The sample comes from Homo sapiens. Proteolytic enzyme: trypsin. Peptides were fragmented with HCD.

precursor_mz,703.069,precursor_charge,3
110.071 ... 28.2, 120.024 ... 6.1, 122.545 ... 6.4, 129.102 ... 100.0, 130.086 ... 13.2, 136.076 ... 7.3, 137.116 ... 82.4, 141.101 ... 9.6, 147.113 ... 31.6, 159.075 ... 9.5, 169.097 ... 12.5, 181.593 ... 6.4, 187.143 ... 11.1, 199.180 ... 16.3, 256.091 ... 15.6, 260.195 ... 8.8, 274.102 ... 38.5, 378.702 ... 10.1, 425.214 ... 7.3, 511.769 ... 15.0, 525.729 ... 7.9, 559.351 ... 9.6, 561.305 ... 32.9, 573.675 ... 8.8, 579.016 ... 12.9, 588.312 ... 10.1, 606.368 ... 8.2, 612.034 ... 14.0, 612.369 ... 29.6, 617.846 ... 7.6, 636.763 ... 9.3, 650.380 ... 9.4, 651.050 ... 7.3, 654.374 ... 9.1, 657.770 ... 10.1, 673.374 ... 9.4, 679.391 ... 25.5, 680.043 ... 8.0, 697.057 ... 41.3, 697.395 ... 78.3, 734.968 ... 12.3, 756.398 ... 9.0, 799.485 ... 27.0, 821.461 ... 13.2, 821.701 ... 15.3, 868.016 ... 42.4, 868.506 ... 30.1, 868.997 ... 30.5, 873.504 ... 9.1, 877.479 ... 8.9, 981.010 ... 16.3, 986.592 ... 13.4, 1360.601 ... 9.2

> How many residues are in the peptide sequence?
19 residues long.

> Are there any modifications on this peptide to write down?
No reportable modification.

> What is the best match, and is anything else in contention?
ASDVHEVRKVLGEKGKNIK
Est. probability: 99%

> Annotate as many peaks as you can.
  129.102 y1-18
  697.395 prec-17^3+
  868.016 y15^2+
  697.057 prec-18^3+
  274.102 b3
  561.305 b10^2+
  147.113 y1
  612.369 y16^3+ M+1
  110.071 immonium H
  799.485 y14^2+
  679.391 y18^3+
  256.091 b3-18
  511.769 b9^2+
  612.034 y16^3+
  986.592 y9
  130.086 y1-17
  734.968 y13^2+
  559.351 y5
  159.075 b2
  650.380 y17^3+
  873.504 y8
  260.195 y2
  617.846 b11^2+